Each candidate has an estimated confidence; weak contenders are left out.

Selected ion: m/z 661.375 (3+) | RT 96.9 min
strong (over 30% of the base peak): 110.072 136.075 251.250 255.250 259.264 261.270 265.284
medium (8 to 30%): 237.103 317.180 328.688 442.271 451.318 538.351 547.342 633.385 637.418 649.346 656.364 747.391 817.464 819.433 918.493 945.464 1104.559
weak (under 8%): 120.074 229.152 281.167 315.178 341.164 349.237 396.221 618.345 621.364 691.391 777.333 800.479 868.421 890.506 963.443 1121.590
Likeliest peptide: (+304.21)-HVDYVADQIVSK(+304.21)
Conf.: 99%
Formula: C77[13C]14H146N18[15N]4O26
Theoretical neutral mass: 1981.1130 Da
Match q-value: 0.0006
Source protein: DNA topoisomerase 2-alpha (TOP2A, P41515)
Protein's organism: Cricetulus griseus
Precursor neutral mass: 1981.103 Da
What each peak is:
m/z 110.072: immonium H
m/z 136.075: immonium Y
m/z 328.688: b3 2+
m/z 442.271: b1
m/z 451.318: y1
m/z 538.351: y2
m/z 637.418: y3
m/z 656.364: b3
m/z 819.433: b4
m/z 890.506: a5
m/z 918.493: b5
m/z 1104.559: b7

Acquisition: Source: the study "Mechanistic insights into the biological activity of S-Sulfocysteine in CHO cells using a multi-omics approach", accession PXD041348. The origin of the sample is Cricetulus griseus. Digestion of the proteins employed trypsin. Instrument used: timsTOF Pro.